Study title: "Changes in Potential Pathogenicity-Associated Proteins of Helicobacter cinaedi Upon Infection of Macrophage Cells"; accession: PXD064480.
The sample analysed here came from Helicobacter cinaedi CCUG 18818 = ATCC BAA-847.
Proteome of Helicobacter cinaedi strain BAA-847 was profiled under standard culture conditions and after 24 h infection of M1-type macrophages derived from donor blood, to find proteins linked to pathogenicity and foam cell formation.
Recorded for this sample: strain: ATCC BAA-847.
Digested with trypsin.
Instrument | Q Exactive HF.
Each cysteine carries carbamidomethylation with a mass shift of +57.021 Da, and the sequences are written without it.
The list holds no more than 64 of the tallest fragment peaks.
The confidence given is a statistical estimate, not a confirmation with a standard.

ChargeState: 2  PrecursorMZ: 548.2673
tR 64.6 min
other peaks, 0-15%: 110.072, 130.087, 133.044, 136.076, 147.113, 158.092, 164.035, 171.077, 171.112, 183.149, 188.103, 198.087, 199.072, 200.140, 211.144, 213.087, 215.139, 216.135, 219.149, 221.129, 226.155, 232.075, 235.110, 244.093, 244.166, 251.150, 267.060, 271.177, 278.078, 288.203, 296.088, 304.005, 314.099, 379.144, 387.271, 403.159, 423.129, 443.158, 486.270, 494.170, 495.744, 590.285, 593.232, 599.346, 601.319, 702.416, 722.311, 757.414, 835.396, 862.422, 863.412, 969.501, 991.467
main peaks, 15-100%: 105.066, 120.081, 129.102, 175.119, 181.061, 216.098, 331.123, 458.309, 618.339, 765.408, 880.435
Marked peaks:
immonium F	120.08
immonium C(cam)	133.04
y1-NH3	158.09
internal AV	171.11
y1	175.12
a2	188.10
b2-H2O	198.09
b2-NH3	199.07
b2	216.10
internal CA	232.08
internal QD	244.09
y2-NH3	271.18
y2	288.20
b3-NH3	314.10
b3	331.12
internal FCA	379.14
y3	387.27
y4	458.31
internal DFCA	494.17
y8-H2O^2	495.74
y5	618.34
y6	765.41
y7-H2O	862.42
y7-NH3	863.41
y7	880.44
y8-NH3	991.47
Shortlist: {"SQDFCAVIR": 0.99}
Molecular formula: C46H74N14O15S; Theoretical neutral mass: 1094.5179 Da; Error: +2.0 ppm; Matched intensity: 64%; Bond coverage: 7 of 8; Protein match: Oligoendopeptidase (pepF, A0AAI8QGY9); Location: 46-54; Taxon: Helicobacter cinaedi